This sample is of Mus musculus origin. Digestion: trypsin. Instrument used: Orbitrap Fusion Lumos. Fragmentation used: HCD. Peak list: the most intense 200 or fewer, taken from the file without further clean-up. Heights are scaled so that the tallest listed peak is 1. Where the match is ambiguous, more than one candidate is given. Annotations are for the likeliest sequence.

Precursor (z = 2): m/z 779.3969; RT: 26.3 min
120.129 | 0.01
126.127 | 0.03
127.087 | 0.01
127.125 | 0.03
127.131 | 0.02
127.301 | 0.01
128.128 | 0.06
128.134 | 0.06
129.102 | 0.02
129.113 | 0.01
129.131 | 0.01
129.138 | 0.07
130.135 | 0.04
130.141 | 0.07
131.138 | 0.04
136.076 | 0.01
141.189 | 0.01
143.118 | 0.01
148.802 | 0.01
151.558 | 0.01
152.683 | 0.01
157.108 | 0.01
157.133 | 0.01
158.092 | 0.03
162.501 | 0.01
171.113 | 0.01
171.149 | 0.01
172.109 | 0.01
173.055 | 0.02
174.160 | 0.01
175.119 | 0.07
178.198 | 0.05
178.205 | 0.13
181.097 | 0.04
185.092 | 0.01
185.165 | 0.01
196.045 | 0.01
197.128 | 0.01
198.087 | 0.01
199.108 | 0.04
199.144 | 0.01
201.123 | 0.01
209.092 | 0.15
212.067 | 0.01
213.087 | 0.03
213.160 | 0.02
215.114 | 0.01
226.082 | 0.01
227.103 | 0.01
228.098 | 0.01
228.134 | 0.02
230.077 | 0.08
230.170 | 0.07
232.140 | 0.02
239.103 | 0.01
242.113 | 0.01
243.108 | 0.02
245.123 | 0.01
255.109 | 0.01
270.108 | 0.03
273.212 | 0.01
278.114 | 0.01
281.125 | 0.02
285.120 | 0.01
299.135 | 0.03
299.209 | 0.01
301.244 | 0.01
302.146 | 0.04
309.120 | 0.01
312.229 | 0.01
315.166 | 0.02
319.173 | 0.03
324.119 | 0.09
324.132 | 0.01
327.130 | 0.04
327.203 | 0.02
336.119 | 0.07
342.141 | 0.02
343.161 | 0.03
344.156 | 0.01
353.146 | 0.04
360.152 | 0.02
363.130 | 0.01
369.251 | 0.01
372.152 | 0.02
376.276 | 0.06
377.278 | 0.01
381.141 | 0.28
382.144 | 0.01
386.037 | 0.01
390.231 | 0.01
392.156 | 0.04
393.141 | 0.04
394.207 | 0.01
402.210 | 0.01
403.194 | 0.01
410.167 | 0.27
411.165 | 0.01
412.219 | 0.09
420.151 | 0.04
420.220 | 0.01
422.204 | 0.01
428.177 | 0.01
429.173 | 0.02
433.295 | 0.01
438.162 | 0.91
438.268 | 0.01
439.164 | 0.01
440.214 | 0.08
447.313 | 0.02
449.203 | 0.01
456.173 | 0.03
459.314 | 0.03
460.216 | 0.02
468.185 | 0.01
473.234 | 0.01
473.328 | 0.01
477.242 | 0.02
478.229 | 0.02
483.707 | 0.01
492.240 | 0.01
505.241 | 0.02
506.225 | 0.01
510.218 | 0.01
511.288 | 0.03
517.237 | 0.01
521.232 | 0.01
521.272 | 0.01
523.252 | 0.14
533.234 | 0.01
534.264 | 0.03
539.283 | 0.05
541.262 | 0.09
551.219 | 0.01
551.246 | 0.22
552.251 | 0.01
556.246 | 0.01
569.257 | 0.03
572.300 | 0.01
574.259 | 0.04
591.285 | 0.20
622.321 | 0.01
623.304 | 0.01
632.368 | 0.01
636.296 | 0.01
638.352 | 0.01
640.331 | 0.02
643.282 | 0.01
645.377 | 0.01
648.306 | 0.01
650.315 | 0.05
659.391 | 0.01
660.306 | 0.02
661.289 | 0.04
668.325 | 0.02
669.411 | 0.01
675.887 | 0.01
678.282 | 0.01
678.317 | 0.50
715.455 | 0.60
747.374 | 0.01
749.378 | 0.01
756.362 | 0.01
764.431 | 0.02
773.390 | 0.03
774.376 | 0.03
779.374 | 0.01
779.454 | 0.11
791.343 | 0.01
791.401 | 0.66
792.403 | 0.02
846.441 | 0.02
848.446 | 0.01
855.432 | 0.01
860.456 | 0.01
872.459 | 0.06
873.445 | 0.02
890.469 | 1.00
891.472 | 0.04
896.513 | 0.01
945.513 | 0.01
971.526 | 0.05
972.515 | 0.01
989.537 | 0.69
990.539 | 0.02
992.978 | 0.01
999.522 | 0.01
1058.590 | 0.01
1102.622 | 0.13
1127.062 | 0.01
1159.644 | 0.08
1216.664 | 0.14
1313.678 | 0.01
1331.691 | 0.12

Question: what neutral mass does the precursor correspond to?
Neutral mass = 2 × (m/z − 1.00728) = 1556.779 Da.

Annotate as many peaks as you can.
ion	m/z
y1+ +R	175.119
y2+ +G	232.140
y3+ +S	319.173
y4+ +T	420.220
y5+ +G	477.242
y6+ +G	534.264
y7+ +G	591.285
y8+ +S	678.317
y9+ +L	791.401
y10+ +V	890.469
y11+ +V	989.537
y12+ +L	1102.622
y13+ +G	1159.644
y14+ +G	1216.664
y15+ +D	1331.691
b2+ +EP	227.103
b5+ +DGG	456.173
b6+ +L	569.257
b7+ +V	668.325
y1-H2O+	157.108
y1-NH3+	158.092
y2-NH3+	215.114
y3-NH3+	302.146
y4-H2O+	402.210
y4-NH3+	403.194
y5-NH3+	460.216
y6-NH3+	517.237
y7-NH3+	574.259
y8-H2O+	660.306
y8-NH3+	661.289
y9-H2O+	773.390
y9-NH3+	774.376
y10-H2O+	872.459
y10-NH3+	873.445
y11-H2O+	971.526
y11-NH3+	972.515
y15-H2O+	1313.678
b2-H2O+	209.092
b3-H2O+	324.119
b4-H2O+	381.141
b5-H2O+	438.162
b6-H2O+	551.246
b7-H2O+	650.315
b8-H2O+	749.378
a2+	199.108
a5+	428.177
a6+	541.262
a7+	640.331
int GL-CO	143.118
int GL	171.113
int VV-CO	171.149
int DG	173.055
int PD-CO	185.092
int LV-CO	185.165
int VV	199.144
int LS	201.123
int PD	213.087
int LV	213.160
int GGL	228.134
int DGG	230.077
int PDG	270.108
int LVV	312.229
int LSGG	315.166
int PDGG	327.130
int GGLV	327.203
int DGGL	343.161
int GLVV	369.251
int PDGGL	440.214
int PDGGLV	539.283
R immonium	129.113
reporter	126.127
reporter	127.125
reporter	127.131
reporter	128.128
reporter	128.134
reporter	129.131
reporter	129.138
reporter	130.135
reporter	130.141
reporter	131.138
b4-H2O+ 13C	382.144
b5-H2O+ 13C	439.164
b6-H2O+ 13C	552.251
y9+ 13C	792.403
y10+ 13C	891.472
y11+ 13C	990.539

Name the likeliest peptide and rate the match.
EPDGGLVVLSGGGTSGR (99%)

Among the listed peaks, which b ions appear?
b2, b5, b6 and b7.

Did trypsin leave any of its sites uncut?
Zero.